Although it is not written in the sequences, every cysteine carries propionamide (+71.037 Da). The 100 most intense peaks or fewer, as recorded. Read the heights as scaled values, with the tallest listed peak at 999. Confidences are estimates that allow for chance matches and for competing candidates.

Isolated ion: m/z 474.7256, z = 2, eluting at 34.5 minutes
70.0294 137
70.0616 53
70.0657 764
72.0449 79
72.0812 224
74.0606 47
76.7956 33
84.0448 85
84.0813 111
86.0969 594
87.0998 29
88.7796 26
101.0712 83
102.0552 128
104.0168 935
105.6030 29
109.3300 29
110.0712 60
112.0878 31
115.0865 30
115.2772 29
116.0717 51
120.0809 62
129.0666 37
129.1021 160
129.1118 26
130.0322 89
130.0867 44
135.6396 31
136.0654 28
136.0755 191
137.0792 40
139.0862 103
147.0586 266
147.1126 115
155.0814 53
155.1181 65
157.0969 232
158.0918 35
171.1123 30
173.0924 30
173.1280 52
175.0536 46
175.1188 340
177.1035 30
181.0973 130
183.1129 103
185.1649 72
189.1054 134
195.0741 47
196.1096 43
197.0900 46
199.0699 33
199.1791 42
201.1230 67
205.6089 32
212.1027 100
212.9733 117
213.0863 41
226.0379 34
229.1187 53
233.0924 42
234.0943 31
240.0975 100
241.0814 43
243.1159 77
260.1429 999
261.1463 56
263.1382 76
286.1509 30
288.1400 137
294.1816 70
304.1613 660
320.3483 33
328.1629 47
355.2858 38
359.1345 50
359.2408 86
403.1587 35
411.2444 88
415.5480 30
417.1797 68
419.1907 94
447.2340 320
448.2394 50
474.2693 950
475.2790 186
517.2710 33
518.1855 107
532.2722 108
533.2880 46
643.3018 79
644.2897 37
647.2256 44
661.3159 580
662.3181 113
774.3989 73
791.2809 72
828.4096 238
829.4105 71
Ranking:
  CIELDER	secure, 99%
Formula: C38H65N11O15S
Precursor mass error: -1.7 ppm
Explained intensity: 36%
Protein: COP9 signalosome complex subunit 3 (COPS3, A6H7B5)
Location: 383-389
Order not shown by the fragments: none
Peak annotations:
  84.0448 E-H2O immonium
  86.0969 L/I immonium
  87.0998 L/I immonium M+1
  102.0552 E immonium
  112.0878 R-NH3 immonium
  129.1118 R immonium
  147.0586 a1
  158.0918 y1-NH3
  175.1188 y1
  260.1429 a2
  261.1463 a2 M+1
  286.1509 y2-H2O
  288.1400 b2
  304.1613 y2
  417.1797 b3
  419.1907 y3
  532.2722 y4
  643.3018 y5-H2O
  644.2897 y5-NH3
  661.3159 y5
  662.3181 y5 M+1
  774.3989 y6

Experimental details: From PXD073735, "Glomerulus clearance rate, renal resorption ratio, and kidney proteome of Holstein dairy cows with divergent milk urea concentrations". In terms of species, the sample is from Bos taurus. The proteins underwent trypsin digestion. Instrument | Q Exactive HF.